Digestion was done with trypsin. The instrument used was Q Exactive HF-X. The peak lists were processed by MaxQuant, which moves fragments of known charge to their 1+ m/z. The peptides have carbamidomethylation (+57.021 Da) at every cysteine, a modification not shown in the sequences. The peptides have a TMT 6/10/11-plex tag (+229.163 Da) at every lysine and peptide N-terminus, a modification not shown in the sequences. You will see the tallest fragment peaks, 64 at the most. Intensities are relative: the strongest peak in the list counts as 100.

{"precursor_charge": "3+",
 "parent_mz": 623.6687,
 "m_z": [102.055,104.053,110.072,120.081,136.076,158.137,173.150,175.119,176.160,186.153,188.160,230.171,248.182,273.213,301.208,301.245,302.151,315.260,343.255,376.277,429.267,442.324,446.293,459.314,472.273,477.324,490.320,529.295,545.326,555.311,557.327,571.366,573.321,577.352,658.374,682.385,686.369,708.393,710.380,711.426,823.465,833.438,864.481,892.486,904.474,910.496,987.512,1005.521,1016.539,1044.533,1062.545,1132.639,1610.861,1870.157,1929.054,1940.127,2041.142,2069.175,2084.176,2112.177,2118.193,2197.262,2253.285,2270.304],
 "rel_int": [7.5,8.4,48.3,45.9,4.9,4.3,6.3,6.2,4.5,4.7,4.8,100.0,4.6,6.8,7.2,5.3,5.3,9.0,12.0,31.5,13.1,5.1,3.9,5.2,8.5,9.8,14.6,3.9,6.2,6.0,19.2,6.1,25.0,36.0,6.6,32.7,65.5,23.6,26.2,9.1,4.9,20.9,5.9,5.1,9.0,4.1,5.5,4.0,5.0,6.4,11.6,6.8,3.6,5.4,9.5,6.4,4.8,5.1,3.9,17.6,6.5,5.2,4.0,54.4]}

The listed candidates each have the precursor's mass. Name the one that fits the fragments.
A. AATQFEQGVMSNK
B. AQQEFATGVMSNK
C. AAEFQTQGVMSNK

Answer: B (AQQEFATGVMSNK). Matching the b and y ions to the spectrum gives 8 for A, 13 for B and 8 for C.

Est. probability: 99%
Fragment ions: 376.277: y(1), 490.320: y(2), 577.352: y(3), 708.393: y(4), 864.481: y(6), 301.208: b(1), 429.267: b(2), 557.327: b(3), 686.369: b(4), 833.438: b(5), 904.474: b(6), 1005.521: b(7), 1062.545: b(8), 987.512: b(7)-H2O, 1044.533: b(8)-H2O, 273.213: a(1), 658.374: a(4), 102.055: Imm-E, 104.053: Imm-M, 120.081: Imm-F, 230.171: intact tag